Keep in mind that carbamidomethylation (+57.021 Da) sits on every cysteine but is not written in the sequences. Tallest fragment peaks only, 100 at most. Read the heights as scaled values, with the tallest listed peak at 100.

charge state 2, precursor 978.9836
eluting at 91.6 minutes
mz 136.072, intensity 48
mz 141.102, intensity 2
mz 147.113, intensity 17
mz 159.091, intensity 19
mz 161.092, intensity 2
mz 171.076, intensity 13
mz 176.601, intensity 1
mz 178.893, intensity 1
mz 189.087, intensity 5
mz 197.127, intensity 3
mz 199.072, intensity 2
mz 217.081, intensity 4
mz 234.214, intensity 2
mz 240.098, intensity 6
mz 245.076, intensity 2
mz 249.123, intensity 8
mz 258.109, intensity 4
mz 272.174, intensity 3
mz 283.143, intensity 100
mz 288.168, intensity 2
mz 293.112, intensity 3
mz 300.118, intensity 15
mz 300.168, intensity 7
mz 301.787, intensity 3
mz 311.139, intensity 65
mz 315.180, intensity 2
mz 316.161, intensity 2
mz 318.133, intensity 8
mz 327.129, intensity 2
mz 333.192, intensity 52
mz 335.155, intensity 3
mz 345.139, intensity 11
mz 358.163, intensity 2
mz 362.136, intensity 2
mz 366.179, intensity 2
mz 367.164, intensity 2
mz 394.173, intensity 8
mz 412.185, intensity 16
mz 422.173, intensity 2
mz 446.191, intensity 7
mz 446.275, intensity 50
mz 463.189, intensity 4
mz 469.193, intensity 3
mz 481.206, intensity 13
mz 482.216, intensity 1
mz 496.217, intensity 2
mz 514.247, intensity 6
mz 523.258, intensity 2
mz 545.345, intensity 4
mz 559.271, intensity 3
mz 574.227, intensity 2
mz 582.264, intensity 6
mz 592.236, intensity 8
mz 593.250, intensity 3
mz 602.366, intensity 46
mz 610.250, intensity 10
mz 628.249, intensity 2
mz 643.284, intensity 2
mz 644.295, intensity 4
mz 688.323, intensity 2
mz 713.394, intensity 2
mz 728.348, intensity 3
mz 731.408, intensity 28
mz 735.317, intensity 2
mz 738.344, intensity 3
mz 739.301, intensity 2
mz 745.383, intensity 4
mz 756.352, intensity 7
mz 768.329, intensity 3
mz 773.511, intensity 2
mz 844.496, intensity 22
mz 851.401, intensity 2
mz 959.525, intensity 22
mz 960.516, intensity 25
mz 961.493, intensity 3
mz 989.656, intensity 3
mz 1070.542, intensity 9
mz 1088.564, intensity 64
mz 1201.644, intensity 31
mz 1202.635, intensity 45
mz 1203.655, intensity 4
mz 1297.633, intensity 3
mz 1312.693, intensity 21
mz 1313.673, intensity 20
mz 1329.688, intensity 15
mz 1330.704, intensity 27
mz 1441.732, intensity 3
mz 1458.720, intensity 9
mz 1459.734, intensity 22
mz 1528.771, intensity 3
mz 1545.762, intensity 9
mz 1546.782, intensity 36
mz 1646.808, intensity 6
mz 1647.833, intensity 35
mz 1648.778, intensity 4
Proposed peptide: YFTSEQLEDLEGVLWK
Conf.: high, 99%
Next best: none in contention
Chemical formula: C91H133N19O29 | Precursor error: +0.5 ppm | Intensity explained: 64% | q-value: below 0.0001 | Protein: Uncharacterized protein (SMACR_03336, A0A8S8ZG01) | Protein's organism: Sordaria macrospora | Order taken from the database: Y1-F2, S4-E5
Matched peaks:
| m/z | ion |
|---|---|
| 147.113 | y1+ |
| 159.091 | immonium W |
| 161.092 | int TS-CO |
| 171.076 | int TS-H2O |
| 189.087 | int TS |
| 199.072 | int SE-H2O |
| 217.081 | int SE |
| 240.098 | int EQ-H2O |
| 245.076 | int ED |
| 249.123 | int FT |
| 258.109 | int EQ |
| 272.174 | int LW-CO |
| 283.143 | a2+ |
| 300.168 | int LW |
| 311.139 | b2+ |
| 315.180 | y2-H2O+ |
| 316.161 | y2-NH3+ |
| 327.129 | int SEQ-H2O |
| 333.192 | y2+ |
| 345.139 | int SEQ |
| 358.163 | int LED |
| 394.173 | b3-H2O+ |
| 412.185 | b3+ |
| 446.191 | int TSEQ |
| 446.275 | y3+ |
| 481.206 | b4-H2O+ |
| 545.345 | y4+ |
| 602.366 | y5+ |
| 610.250 | b5-H2O+ |
| 713.394 | y6-H2O+ |
| 731.408 | y6+ |
| 739.301 | b6-NH3+ |
| 844.496 | y7+ |
| 851.401 | b7-H2O+ |
| 959.525 | y8+ |
| 1070.542 | y9-H2O+ |
| 1088.564 | y9+ |
| 1201.644 | y10+ |
| 1312.693 | y11-NH3+ |
| 1329.688 | y11+ |
| 1441.732 | y12-NH3+ |
| 1528.771 | y13-NH3+ |
| 1545.762 | y13+ |
| 1646.808 | y14+ |

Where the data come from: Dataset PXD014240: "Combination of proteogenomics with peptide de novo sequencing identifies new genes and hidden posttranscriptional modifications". Sampled organism(s): Sordaria macrospora. Sample conditions: strain: R19027 (wild type); genotype: wild type; genome: PRJNA391581; material: mycelium; time: 7 days; medium: BMM liquid medium; method: trypsin digestion, pH 8. The peptides come from proteins digested with trypsin.